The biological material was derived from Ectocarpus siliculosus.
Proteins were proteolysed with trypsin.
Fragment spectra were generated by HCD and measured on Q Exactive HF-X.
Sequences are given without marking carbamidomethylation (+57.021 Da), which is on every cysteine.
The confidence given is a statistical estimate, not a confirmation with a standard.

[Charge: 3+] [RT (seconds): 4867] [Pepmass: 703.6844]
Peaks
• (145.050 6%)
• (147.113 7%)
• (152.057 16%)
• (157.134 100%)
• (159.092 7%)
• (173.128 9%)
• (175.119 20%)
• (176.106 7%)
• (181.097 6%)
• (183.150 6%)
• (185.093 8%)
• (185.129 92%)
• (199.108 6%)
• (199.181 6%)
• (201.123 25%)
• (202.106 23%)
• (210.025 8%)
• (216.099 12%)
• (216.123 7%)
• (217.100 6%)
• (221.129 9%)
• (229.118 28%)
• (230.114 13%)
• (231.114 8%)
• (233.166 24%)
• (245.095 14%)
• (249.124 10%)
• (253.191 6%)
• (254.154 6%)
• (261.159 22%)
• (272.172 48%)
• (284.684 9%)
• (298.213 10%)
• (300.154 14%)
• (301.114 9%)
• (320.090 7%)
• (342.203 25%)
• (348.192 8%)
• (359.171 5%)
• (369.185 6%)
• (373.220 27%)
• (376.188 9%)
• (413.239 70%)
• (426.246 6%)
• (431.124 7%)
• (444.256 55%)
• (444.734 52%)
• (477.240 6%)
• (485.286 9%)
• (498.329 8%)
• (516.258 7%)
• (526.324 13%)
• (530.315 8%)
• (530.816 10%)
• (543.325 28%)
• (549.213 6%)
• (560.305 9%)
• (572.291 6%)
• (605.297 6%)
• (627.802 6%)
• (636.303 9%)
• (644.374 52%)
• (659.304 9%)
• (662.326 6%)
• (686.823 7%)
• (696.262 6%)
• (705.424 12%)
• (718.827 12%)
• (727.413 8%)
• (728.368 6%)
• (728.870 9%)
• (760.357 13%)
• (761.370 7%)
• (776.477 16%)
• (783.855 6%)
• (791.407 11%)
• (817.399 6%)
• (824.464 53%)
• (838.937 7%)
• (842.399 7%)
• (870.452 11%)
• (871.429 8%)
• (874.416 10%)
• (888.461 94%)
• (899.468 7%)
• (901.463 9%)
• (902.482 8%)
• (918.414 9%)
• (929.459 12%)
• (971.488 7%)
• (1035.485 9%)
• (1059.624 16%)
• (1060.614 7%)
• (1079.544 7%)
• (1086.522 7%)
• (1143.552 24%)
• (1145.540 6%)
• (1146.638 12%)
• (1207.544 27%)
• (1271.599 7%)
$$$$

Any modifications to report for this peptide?
Yes, this peptide carries oxidation on M11 and oxidation on M13.

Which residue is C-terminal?
R, arginine.

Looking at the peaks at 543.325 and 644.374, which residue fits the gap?
The difference is 101.049, which corresponds to threonine (T), residue mass 101.048.

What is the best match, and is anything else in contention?
1) AILDIFTQGDM[+15.9949]PM[+15.9949]TVATPR (99%)

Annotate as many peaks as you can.
a2 = 157.134 | y8 = 888.461 | b2 = 185.129 | b4 = 413.239 | y4 = 444.256 | y8-CH4SO = 824.464 | y8 2+ = 444.734 | y6 = 644.374 | y2 = 272.172 | int. LD = 229.118 | y5 = 543.325 | y11 = 1207.544 | y3 = 373.220 | int. ILD = 342.203 | int. TV = 201.123 | y11-CH4SO = 1143.552 | int. IF-CO = 233.166 | int. IF = 261.159 | y1 = 175.119 | int. M[+15.9949]P = 245.095 | b5 = 526.324 | int. TQ = 230.114 | y13 2+ = 718.827 | y8-H2O = 870.452 | y7 = 791.407 | b3 = 298.213 | int. FT = 249.124 | int. FT-CO = 221.129 | y12-H2O 2+ = 659.304 | int. TV-CO = 173.128 | int. QGD = 301.114 | int. DIF = 376.188 | a5 = 498.329 | int. FT-H2O = 231.114 | y7-CH4SO = 727.413 | y8-NH3 = 871.429 | y10-CH4SO = 1086.522 | int. GDM[+15.9949] = 320.090 | y12-CH4SO = 1271.599 | int. TP = 199.108 | int. M[+15.9949]P-CO = 217.100 | int. TP-H2O = 181.097 | y4-H2O = 426.246 | y14-NH3 2+ = 783.855